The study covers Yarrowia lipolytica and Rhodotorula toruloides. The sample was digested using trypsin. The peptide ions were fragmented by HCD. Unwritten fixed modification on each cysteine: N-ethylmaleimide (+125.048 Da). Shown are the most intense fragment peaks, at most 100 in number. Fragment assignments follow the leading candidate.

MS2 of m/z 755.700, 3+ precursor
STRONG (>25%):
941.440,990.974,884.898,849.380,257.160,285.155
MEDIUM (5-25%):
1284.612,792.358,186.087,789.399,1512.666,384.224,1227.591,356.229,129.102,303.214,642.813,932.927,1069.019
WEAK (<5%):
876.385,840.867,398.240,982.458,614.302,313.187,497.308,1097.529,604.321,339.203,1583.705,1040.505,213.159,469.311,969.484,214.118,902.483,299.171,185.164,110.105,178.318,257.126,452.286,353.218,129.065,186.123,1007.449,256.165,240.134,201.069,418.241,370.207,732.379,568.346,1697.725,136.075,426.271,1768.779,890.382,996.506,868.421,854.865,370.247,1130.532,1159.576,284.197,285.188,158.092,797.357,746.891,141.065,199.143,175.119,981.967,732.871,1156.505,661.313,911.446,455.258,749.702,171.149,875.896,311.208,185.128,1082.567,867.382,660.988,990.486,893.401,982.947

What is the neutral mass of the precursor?
With 1.00728 as the proton mass, (m/z − 1.00728) × 3 = 2264.078 Da.

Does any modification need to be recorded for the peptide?
None to report.

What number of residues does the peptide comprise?
Number of residues: 20.

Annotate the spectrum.
y2 = 303.214; y3 = 418.241; y4 = 604.321; y5 = 732.379; y6 = 789.399; y7 = 902.483; y8 = 1130.532; y9 = 1227.591; y9(2+) = 614.302; y10 = 1284.612; y10(2+) = 642.813; y11 = 1512.666; y12 = 1583.705; y12(2+) = 792.358; y13(2+) = 849.380; y14 = 1768.779; y14(2+) = 884.898; y15(2+) = 941.440; y16(2+) = 990.974; y17(2+) = 1040.505; y18(2+) = 1069.019; y19(2+) = 1097.529; b2 = 129.065; b3 = 186.087; b4 = 285.155; b5 = 384.224; b6 = 497.308; b7 = 568.346; y1-H2O = 129.102; y13-NH3(2+) = 840.867; y14-H2O(2+) = 875.896; y14-NH3(2+) = 876.385; y15-NH3(2+) = 932.927; y16-H2O(2+) = 981.967; y16-NH3(2+) = 982.458; a3 = 158.092; a4 = 257.160; a5 = 356.229; a6 = 469.311; precursor-H2O(3+) = 749.702; internal VV-CO = 171.149; internal LA = 185.128; internal VL-CO = 185.164; internal VV = 199.143; internal VL = 213.159; internal GGV = 214.118; internal GVV = 256.165; internal ANA = 257.126; internal VLA = 284.197; internal LAN = 299.171; internal GGVV = 313.187; internal LANA = 370.207; internal VLAN = 398.240

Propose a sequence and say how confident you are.
AGGVVLANACGPCIGQWDRK - 0.99

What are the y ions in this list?
y2, y3, y4, y5, y6, y7, y8, y9, y10, y11, y12, y13, y14, y15, y16, y17, y18 and y19.

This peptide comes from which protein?
Aconitate hydratase, mitochondrial (RHTO0S_03e11430g, A0A061AM03, Rhodotorula toruloides), residues 441 to 460; the same sequence is also encoded elsewhere (other genes: 3).